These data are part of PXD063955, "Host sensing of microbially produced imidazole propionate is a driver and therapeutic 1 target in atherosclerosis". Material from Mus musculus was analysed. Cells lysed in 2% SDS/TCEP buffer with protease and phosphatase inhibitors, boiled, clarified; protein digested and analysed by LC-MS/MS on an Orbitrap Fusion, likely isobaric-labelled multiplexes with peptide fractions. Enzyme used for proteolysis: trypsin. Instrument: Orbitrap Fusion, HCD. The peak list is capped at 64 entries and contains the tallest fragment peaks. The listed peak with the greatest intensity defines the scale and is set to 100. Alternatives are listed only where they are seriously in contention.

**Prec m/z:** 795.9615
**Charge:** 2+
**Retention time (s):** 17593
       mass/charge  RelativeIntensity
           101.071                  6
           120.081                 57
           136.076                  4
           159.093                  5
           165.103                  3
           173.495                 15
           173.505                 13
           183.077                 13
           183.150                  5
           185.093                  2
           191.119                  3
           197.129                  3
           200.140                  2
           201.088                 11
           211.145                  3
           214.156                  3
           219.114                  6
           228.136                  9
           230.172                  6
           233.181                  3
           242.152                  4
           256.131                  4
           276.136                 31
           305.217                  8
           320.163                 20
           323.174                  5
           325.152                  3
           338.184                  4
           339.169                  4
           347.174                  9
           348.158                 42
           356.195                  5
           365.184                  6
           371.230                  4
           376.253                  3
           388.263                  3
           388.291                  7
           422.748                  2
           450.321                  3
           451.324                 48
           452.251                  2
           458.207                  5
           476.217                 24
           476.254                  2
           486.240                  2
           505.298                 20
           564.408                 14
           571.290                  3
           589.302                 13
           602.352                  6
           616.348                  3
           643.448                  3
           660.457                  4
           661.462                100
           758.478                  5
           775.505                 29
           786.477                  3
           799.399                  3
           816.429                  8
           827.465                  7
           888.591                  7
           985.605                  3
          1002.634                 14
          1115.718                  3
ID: (+42.01)-SAFQINLNPLK(+304.21)
ID confidence: 0.99
Also possible: none found
Modifications: acetylation on the N-terminus and a TMTpro tag on K11
Formula: C67[13C]7H120N16[15N]2O20
Precursor mass error: -1.1 ppm
Explained intensity: 77%
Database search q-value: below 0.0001
Protein: Synaptophysin-like protein 1 (Sypl1, O09117)
Residues: 20-30
Precursor neutral mass: 1589.908 Da
Order not shown by the fragments: S1-A2
Fragment ions: imm Q at 101.071, imm F at 120.081, b2-H2O at 183.077, int(PL-CO) at 183.150, int(AF-CO) at 191.119, int(IN-CO) at 200.140, b2 at 201.088, int(PL) at 211.145, int(QI-CO) at 214.156, int(AF) at 219.114, int(IN) at 228.136, int(QI) at 242.152, int(FQ) at 276.136, intact tag at 305.217, a3 at 320.163, int(AFQ) at 347.174, b3 at 348.158, int(QIN) at 356.195, y1 at 451.324, b4-H2O at 458.207, b4 at 476.217, y2 at 564.408, b5-H2O at 571.290, b5 at 589.302, y3-H2O at 643.448, y3 at 661.462, y4-NH3 at 758.478, y4 at 775.505, b7-NH3 at 799.399, b7 at 816.429, y5 at 888.591, y6-NH3 at 985.605, y6 at 1002.634, y7 at 1115.718